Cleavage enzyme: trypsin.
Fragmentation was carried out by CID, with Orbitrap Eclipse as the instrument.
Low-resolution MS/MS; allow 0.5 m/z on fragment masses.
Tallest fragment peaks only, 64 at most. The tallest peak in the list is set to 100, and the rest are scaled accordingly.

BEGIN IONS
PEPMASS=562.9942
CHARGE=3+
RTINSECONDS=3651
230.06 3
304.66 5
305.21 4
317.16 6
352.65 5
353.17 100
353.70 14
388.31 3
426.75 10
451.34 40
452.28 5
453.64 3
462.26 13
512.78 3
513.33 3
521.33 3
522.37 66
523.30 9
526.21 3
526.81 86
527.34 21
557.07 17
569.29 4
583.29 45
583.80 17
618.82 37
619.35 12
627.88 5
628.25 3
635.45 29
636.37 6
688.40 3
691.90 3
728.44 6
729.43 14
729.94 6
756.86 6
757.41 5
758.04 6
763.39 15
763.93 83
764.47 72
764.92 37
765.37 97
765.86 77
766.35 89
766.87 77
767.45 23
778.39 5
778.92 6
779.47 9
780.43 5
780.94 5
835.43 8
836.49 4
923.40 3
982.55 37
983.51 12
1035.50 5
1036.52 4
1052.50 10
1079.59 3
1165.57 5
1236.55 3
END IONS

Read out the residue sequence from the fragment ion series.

The precursor at m/z 562.9942, charge 3+, has a neutral mass of 1685.961 Da.

y ladder (C-terminus first), start = water + proton (19.018):
y1 451.34: +432.32 = K(+304.21)
y2 522.37: +71.03 = A
y3 635.45: +113.08 = L/I
y4 764.47: +129.02 = E
y5 835.43: +70.96 = A
y6 982.55: +147.12 = F
Step from the last y ion to MH+: 704.42 = an unassigned stretch

From the N-terminus, the b series, with one proton (1.007) as its origin:
b 923.40: +922.39 = maybe K(+304.21) + W, after taking off the terminal +304.21; order not shown
b 1052.50: +129.10 = E
b 1165.57: +113.07 = L/I
b 1236.55: +70.98 = A
Gap from the last b ion to MH+ - H2O: 432.41 = K(+304.21)

Partial sequence: (704.42 Da)FAELAK[+304.2071]. Mass does not tell L from I, so L stands for either.

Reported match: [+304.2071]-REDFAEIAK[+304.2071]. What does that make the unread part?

704.42 Da is [+304.2071]-RED, whose residues add up to 704.378.
Its calculated mass is 1685.960 Da, and the precursor gives 1685.961.

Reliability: 0.99
Peak annotations:
- 451.34: y1
- 522.37: y2
- 635.45: y3
- 764.47: y4
- 835.43: y5
- 982.55: y6
- 353.17: b3++
- 426.75: b4++
- 923.40: b5
- 462.26: b5++
- 1052.50: b6
- 526.81: b6++
- 1165.57: b7
- 583.29: b7++
- 1236.55: b8
- 618.82: b8++
- 1079.59: y7-H2O
- 688.40: b3-NH3
- 1035.50: b6-NH3
- 557.07: parent-H2O+++
- 452.28: y1 isotope
- 523.30: y2 isotope
- 636.37: y3 isotope
- 836.49: y5 isotope
- 983.51: y6 isotope
- 1036.52: b6-NH3 isotope